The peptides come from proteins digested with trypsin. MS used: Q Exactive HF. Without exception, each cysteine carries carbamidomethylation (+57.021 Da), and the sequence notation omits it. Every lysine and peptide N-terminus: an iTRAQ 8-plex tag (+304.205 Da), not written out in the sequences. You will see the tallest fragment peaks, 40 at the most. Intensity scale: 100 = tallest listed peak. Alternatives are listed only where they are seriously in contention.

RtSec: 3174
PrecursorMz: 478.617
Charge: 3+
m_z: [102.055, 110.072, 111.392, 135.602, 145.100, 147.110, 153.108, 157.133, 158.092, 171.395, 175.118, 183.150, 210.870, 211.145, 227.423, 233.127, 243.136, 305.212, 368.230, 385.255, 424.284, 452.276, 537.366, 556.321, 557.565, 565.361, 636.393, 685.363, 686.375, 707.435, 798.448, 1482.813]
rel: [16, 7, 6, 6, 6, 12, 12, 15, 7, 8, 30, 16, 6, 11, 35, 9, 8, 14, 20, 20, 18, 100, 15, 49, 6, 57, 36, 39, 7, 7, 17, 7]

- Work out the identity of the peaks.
  175.118: y1 +R | 385.255: y3 +PL | 556.321: y5 +GN | 685.363: y6 +E | 798.448: y7 +L | 452.276: b1 +F | 565.361: b2 +L | 636.393: b3 +A | 158.092: y1-NH3 | 368.230: y3-NH3 | 424.284: a1 | 537.366: a2 | 183.150: int PL-CO | 211.145: int PL | 102.055: Imm-E | 305.212: tag ion

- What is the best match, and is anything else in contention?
  FLALEGNPLR (99%)

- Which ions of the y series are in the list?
  y1, y3, y5, y6 and y7.

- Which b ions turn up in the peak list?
  b1, b2 and b3.

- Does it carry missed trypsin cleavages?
  Count: 0.

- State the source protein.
  Leucine-rich repeat-containing protein 40 (LRRC40, A0A452F127), residues 338 to 347; it is shared, with other genes numbering 1.